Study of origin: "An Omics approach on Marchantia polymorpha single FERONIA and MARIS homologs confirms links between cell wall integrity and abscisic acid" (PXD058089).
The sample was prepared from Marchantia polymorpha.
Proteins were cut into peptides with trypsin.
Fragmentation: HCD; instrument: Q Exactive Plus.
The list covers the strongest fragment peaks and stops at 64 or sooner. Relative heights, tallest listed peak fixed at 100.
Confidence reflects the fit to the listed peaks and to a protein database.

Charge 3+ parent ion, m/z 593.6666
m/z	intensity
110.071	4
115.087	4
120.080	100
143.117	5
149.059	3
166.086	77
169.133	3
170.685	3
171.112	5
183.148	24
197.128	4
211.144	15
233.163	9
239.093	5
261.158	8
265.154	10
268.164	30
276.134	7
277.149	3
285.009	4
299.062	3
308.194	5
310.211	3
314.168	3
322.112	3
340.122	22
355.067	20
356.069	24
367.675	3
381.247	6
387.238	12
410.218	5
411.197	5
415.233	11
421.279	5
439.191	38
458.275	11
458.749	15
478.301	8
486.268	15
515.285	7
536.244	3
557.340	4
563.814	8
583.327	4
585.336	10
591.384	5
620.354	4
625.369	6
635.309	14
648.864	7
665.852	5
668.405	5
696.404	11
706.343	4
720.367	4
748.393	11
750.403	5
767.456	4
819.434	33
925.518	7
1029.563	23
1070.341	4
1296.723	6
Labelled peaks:
166.086  y1
265.154  y2
750.403  y7
340.122  b3
439.191  b4
536.244  b5
635.309  b6
748.393  b7
819.434  b8
410.218  b8++
458.749  b9++
1029.563  b10
515.285  b10++
563.814  b11++
620.354  b12++
1296.723  b13
648.864  b13++
322.112  b3-H2O
411.197  a4
143.117  int(IG-CO)
169.133  int(VP-CO)
171.112  int(IG)
183.148  int(PL-CO)
197.128  int(VP)
211.144  int(PL)
268.164  int(PIG)
276.134  int(GFA)
308.194  int(PLP)
310.211  int(PVL)
381.247  int(PVLA)
415.233  int(PIGF)
421.279  int(PLPI)
478.301  int(PVLAP)
486.268  int(PIGFA)
585.336  int(PIGFAV)
591.384  int(PVLAPL)
625.369  int(PLPIGF)
110.071  immonium H
120.080  immonium F
Shortlist:
1. DSHVPVLAPLPIGFAVF (confidence 99%)
Modified residues: none; Formula: C87H131N19O21; Monoisotopic mass: 1777.9767 Da; Explained intensity: 77%; Bonds covered: 13 of 16; Residues the ladder does not order: D1-H3, F14-A15